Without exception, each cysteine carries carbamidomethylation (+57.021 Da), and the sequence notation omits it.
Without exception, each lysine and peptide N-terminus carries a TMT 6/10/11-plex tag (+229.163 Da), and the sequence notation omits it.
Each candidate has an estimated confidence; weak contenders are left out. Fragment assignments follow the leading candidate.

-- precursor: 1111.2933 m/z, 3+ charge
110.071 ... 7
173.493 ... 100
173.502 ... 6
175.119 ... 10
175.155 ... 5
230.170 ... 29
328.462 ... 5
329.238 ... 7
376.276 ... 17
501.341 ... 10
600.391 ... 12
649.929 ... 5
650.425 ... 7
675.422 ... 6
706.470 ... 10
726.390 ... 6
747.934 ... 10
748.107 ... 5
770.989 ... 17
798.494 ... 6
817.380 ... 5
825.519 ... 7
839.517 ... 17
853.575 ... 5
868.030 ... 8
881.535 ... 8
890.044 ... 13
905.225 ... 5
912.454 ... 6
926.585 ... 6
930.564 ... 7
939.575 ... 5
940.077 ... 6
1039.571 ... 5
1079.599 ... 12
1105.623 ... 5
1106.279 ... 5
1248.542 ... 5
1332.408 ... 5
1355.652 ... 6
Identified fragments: 110.07 immonium H, 175.12 y1, 230.17 cleaved tag, 329.24 b1, 501.34 b5^2+, 600.39 b7^2+, 649.93 b8^2+, 650.43 b8^2+ M+1, 706.47 b9^2+, 726.39 y5, 770.99 b10^2+, 839.52 b11^2+, 881.54 b12-NH3^2+, 890.04 b12^2+, 912.45 y7, 930.56 b13-H2O^2+, 939.58 b13^2+, 940.08 b13^2+ M+1, 1105.62 precursor-NH3^3+, 1355.65 y11
Peptide candidates:
1. VTTLKPTVLEHTVVSLNEGEQYLFR | 99%
PTMs: only the fixed ones | Calculated mass: 3330.8593 Da | Mass error: -0.4 ppm | Backbone bonds with an ion: 13 of 24 | Residues the ladder does not order: T2-K5, P6-T7, S15-E18, G19-E20, Q21-F24

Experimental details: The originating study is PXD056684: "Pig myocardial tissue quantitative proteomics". The sample comes from Sus scrofa domesticus. Experimental condition: strain: Large White; material: myocardial tissue. Peptides were produced with trypsin as the protease. Fragmentation was carried out by HCD, with Orbitrap Fusion as the instrument.